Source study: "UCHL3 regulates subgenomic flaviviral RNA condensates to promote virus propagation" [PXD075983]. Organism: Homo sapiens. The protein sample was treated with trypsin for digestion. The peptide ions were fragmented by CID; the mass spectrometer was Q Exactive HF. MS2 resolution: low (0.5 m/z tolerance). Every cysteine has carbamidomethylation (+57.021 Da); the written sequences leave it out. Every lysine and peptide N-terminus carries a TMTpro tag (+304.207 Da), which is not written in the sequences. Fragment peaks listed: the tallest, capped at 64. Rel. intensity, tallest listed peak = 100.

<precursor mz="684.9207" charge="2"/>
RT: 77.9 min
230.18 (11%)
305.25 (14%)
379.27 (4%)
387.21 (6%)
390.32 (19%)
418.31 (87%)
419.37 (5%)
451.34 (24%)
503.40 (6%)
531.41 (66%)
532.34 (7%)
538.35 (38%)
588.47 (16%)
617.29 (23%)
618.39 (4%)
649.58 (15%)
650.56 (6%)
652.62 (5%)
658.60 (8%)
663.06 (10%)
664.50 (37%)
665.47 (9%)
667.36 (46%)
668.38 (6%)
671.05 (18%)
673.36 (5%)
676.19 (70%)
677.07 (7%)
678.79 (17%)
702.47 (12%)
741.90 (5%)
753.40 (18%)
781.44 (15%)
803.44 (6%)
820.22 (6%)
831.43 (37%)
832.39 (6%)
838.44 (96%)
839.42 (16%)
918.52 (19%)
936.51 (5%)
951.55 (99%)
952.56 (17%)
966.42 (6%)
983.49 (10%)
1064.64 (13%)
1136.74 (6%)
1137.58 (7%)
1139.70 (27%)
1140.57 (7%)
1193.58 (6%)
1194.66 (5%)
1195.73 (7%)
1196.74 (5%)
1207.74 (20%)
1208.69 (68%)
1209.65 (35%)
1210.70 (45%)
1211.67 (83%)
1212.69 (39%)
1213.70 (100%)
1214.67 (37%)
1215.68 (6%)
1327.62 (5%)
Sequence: LIGNESK, confident
Formula: C48[13C]14H107N11[15N]4O18 | Monoisotopic mass: 1367.8270 Da | Intensity explained: 48% | Protein: Stalled ribosome sensor GCN1 (GCN1, Q92616) | Residues whose order the peaks leave open: none
Peak annotations:
  451.34 y(1)
  538.35 y(2)
  667.36 y(3)
  781.44 y(4)
  838.44 y(5)
  951.55 y(6)
  418.31 b(1)
  531.41 b(2)
  588.47 b(3)
  702.47 b(4)
  831.43 b(5)
  918.52 b(6)
  390.32 a(1)
  503.40 a(2)
  803.44 a(5)
  676.19 precursor-H2O^2+
  419.37 b(1) isotope
  532.34 b(2) isotope
  668.38 y(3) isotope
  832.39 b(5) isotope
  839.42 y(5) isotope
  952.56 y(6) isotope